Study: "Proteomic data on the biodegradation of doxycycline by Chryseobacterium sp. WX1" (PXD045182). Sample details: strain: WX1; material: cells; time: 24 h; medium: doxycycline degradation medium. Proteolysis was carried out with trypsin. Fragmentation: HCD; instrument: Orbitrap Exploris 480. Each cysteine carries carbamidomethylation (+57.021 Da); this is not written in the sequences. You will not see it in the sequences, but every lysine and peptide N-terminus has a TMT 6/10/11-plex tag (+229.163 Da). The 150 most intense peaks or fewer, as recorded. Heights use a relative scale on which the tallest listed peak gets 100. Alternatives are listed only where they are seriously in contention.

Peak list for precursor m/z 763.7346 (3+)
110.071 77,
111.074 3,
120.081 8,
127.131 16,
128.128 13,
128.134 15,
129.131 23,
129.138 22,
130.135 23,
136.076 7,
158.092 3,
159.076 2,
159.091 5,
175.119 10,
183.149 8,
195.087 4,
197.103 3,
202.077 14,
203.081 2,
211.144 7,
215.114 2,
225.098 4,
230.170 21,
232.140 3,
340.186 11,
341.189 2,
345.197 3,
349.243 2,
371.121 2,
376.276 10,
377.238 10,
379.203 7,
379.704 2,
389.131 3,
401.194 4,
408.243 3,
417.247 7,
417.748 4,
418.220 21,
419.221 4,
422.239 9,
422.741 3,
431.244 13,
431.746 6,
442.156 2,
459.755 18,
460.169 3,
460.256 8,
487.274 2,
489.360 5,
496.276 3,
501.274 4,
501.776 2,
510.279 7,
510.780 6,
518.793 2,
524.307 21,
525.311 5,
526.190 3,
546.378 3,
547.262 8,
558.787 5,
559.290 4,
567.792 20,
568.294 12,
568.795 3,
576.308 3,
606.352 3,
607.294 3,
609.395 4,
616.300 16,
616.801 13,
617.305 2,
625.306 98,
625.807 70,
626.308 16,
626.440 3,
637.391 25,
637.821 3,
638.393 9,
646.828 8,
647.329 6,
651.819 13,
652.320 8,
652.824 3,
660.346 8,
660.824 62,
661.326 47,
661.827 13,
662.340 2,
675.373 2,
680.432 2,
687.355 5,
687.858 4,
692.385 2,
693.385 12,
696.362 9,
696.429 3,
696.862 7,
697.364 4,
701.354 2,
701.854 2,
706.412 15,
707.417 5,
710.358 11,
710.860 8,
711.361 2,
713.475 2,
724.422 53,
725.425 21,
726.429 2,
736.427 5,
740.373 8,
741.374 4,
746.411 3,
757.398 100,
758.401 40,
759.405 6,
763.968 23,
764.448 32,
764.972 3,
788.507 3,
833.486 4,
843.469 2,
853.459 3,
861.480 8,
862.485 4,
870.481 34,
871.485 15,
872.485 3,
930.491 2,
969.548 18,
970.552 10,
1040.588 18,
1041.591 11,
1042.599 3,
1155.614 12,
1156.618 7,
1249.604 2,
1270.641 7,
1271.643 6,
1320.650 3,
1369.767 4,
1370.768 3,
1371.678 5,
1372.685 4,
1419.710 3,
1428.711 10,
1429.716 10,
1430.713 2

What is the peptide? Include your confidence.
FFISHGTDDAVIPLEWGR [99%]

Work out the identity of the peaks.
{"110.071": "immonium H", "111.074": "immonium H iso1", "120.081": "immonium F", "127.131": "reporter ion", "128.128": "reporter ion", "128.134": "reporter ion", "129.131": "reporter ion", "129.138": "reporter ion", "130.135": "reporter ion", "158.092": "y1-NH3", "159.076": "int. GT", "159.091": "immonium W", "175.119": "y1", "183.149": "int. IP-CO", "195.087": "int. HG", "197.103": "int. SH-CO", "211.144": "int. IP", "215.114": "y2-NH3", "225.098": "int. SH", "230.170": "cleaved tag", "232.140": "y2", "340.186": "int. PLE", "341.189": "int. PLE iso1", "349.243": "a1", "377.238": "b1", "379.203": "y6++", "379.704": "y6++ iso1", "389.131": "int. GTDD", "401.194": "y3-NH3", "418.220": "y3", "419.221": "y3 iso1", "422.239": "b5-H2O++", "422.741": "b5-H2O++ iso1", "431.244": "b5++", "431.746": "b5++ iso1", "459.755": "b6++", "460.256": "b6++ iso1", "501.274": "b7-H2O++", "501.776": "b7-H2O++ iso1", "510.279": "b7++", "510.780": "b7++ iso1", "524.307": "b2", "525.311": "b2 iso1", "547.262": "y4", "558.787": "b8-H2O++", "559.290": "b8-H2O++ iso1", "567.792": "b8++", "568.294": "b8++ iso1", "568.795": "b8++ iso2", "609.395": "a3", "616.300": "b9-H2O++", "616.801": "b9-H2O++ iso1", "617.305": "b9-H2O++ iso2", "625.306": "b9++", "625.807": "b9++ iso1", "626.308": "b9++ iso2", "637.391": "b3", "638.393": "b3 iso1", "651.819": "b10-H2O++", "652.320": "b10-H2O++ iso1", "652.824": "b10-H2O++ iso2", "660.346": "y5", "660.824": "b10++", "661.326": "b10++ iso1", "661.827": "b10++ iso2", "696.429": "a4", "701.354": "b11-H2O++", "701.854": "b11-H2O++ iso1", "706.412": "b4-H2O", "707.417": "b4-H2O iso1", "710.358": "b11++", "710.860": "b11++ iso1", "711.361": "b11++ iso2", "724.422": "b4", "725.425": "b4 iso1", "726.429": "b4 iso2", "740.373": "y6-NH3", "741.374": "y6-NH3 iso1", "757.398": "y6", "758.401": "y6 iso1", "759.405": "y6 iso2", "833.486": "a5", "843.469": "b5-H2O", "853.459": "y7-NH3", "861.480": "b5", "862.485": "b5 iso1", "870.481": "y7", "871.485": "y7 iso1", "872.485": "y7 iso2", "969.548": "y8", "970.552": "y8 iso1", "1040.588": "y9", "1041.591": "y9 iso1", "1042.599": "y9 iso2", "1155.614": "y10", "1156.618": "y10 iso1", "1249.604": "b9", "1270.641": "y11", "1271.643": "y11 iso1", "1320.650": "b10", "1371.678": "y12", "1372.685": "y12 iso1", "1419.710": "b11", "1428.711": "y13", "1429.716": "y13 iso1", "1430.713": "y13 iso2"}

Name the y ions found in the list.
y1, y2, y3, y4, y5, y6, y7, y8, y9, y10, y11, y12 and y13.